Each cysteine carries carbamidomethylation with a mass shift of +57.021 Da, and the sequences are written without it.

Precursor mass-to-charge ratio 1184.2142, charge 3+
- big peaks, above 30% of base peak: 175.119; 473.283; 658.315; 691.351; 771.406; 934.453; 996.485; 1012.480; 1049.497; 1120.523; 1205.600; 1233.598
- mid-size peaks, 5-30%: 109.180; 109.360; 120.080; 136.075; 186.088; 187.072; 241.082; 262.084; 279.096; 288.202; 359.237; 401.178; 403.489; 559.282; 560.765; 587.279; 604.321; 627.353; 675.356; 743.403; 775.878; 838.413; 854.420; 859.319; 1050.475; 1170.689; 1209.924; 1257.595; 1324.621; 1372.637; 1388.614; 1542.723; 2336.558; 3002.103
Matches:
* REDSVALYDAIM(+15.99)NAGQEEGIDNFGTYAMNALR | very high
Modified residues: oxidation on M12
Molecular formula: C150H232N42O54S2
Theoretical neutral mass: 3549.6140 Da
Mass error: +1.9 ppm
Share of listed intensity explained: 74%
Cleavages seen: 19 of 31
Organism: Homo sapiens
Measured neutral mass: 3549.621 Da
Stretches of unproven order: R1-D3, S4-V5, M12-E18, G19-I20, N22-F23, G24-T25
Fragment ions: 120.080 F immonium | 136.075 Y immonium | 175.119 y1 | 186.088 int NA | 187.072 int DA | 262.084 int M(+15.99)N | 279.096 int YD | 288.202 y2 | 359.237 y3 | 401.178 b3 | 473.283 y4 | 559.282 a5 | 560.765 b10^2 | 587.279 b5 | 604.321 y5 | 658.315 b6 | 675.356 y6 | 743.403 a7 | 771.406 b7 | 838.413 y7 | 934.453 b8 | 996.485 y9 | 1049.497 b9 | 1120.523 b10 | 1233.598 b11 | 1257.595 y11 | 1372.637 y12 | 1542.723 y14

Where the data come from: organism=Homo sapiens. Recorded for this sample: run type: fraction series; material: kidney cortex biopsy, pooled; fraction: gel slice 08. Digestion of the proteins employed trypsin. Recorded on Q Exactive HF.